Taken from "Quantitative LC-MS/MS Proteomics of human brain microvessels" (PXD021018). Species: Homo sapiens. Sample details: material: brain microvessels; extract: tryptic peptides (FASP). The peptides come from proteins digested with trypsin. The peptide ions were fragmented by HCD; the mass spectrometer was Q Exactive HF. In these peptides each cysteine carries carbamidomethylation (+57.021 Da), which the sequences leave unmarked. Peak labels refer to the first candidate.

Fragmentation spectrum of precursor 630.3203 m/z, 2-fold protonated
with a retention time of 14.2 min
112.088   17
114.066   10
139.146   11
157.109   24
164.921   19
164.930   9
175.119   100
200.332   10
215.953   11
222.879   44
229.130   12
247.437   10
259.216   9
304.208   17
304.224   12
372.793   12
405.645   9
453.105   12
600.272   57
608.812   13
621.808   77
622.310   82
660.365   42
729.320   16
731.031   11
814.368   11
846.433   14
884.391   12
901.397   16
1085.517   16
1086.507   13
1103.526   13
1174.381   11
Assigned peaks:
175.12 y1
622.31 precursor-17^2 iso1
621.81 precursor-17^2
600.27 b5
660.37 y6
157.11 y1-18
112.09 R-17 immonium
1085.52 b10
729.32 b6
901.40 b8
846.43 y8
1103.53 y10
1086.51 y10-17
229.13 y2-17
Peptide: RQEADEATLAR (0.99)
Elemental formula: C50H86N18O20; Calculated monoisotopic mass: 1258.6266 Da; Precursor mass error: -0.4 ppm; Taxon: Homo sapiens; Neutral mass: 1258.626 Da; Order not shown by the fragments: Q2-E3, A4-D5, A7-T8, L9-A10